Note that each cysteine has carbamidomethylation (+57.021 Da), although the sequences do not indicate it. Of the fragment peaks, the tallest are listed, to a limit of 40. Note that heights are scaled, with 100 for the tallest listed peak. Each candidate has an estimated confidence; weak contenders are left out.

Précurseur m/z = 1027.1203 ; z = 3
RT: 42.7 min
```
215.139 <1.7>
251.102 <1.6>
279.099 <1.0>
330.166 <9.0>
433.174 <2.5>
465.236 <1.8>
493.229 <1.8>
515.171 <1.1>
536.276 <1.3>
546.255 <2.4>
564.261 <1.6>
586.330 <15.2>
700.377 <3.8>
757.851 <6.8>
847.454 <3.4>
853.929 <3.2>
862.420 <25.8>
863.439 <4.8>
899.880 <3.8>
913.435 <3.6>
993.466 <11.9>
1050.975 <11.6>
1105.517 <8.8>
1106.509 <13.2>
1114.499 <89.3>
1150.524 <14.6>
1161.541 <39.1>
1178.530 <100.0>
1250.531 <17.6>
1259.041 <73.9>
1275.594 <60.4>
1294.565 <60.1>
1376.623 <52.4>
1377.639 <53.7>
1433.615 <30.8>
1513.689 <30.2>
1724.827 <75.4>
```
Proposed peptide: TLDYACGAGADCTPLHTNGPCFNPNTVR
ID confidence: 99%
Mods: only the fixed ones
Formula: C128H195N39O44S3
Bond coverage: 14 of 27
Order taken from the database: T1-L2, G7-A8, G9-T13, P14-L15, G19-C21, P24-R28
Peaks accounted for:
- 215.139: b2
- 251.102: int(DY-CO)
- 279.099: int(DY)
- 330.166: b3
- 465.236: a4
- 493.229: b4
- 546.255: b5-H2O
- 564.261: b5
- 586.330: y5
- 700.377: y6
- 847.454: y7
- 862.420: y15 2+
- 1114.499: y20 2+
- 1161.541: y10
- 1178.530: y22 2+
- 1275.594: y11
- 1376.623: y12
- 1513.689: y13

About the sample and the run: The peptides come from proteins digested with trypsin. The experiment used Q Exactive as its mass spectrometer.